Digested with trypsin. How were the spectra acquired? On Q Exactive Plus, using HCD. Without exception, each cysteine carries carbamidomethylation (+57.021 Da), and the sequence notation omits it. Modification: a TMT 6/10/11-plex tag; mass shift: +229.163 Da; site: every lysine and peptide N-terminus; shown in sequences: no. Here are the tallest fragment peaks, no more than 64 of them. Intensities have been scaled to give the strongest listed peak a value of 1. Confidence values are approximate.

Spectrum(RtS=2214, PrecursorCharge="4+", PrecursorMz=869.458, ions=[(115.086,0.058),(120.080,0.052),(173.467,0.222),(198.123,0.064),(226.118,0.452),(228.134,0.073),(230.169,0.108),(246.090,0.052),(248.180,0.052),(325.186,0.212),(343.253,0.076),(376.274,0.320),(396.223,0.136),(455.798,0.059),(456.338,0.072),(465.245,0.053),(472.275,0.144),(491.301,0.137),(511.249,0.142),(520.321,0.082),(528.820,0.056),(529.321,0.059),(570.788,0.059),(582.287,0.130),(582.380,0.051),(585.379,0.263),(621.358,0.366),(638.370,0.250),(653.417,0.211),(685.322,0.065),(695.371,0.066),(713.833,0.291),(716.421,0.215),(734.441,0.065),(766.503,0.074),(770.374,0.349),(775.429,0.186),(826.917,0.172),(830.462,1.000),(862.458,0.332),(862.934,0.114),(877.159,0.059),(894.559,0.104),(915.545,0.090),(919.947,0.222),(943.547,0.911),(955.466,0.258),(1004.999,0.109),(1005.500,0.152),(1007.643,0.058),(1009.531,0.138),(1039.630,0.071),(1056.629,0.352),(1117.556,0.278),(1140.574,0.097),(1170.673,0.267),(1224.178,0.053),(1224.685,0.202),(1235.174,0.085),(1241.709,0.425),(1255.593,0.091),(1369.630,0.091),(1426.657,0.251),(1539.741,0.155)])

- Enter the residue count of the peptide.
  It has 27 residues.

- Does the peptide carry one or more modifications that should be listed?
  No, there is none to report.

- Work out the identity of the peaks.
  376.274 (y1), 491.301 (y2), 638.370 (y3), 775.429 (y4), 862.458 (y5), 1009.531 (y6), 1140.574 (y7), 570.788 (y7^2+), 1255.593 (y8), 1369.630 (y9), 685.322 (y9^2+), 1426.657 (y10), 713.833 (y10^2+), 1539.741 (y11), 770.374 (y11^2+), 826.917 (y12^2+), 919.947 (y14^2+), 955.466 (y15^2+), 1004.999 (y16^2+), 1117.556 (y18^2+), 343.253 (b1), 456.338 (b2), 585.379 (b3), 716.421 (b4), 830.462 (b5), 943.547 (b6), 1056.629 (b7), 1170.673 (b8), 1241.709 (b9), 1224.685 (b9-NH3), 915.545 (a6), 198.123 (internal PQ-CO), 226.118 (internal PQ), 228.134 (internal NL), 246.090 (internal MN), 325.186 (internal PQV), 396.223 (internal INAP), 511.249 (internal PQVAD), 582.287 (internal PQVADA), 120.080 (immonium F), 230.169 (tag ion), 1005.500 (y16^2+ isotope)

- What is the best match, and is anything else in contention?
  LLEMNLINAPQVADAILGNDMFSHFDK
Probability correct: 0.99
Runners-up: n/a

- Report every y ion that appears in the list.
  y1, y2, y3, y4, y5, y6, y7, y8, y9, y10, y11, y12, y14, y15, y16 and y18.

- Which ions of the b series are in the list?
  b1, b2, b3, b4, b5, b6, b7, b8 and b9.

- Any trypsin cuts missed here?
  Missed sites: 0.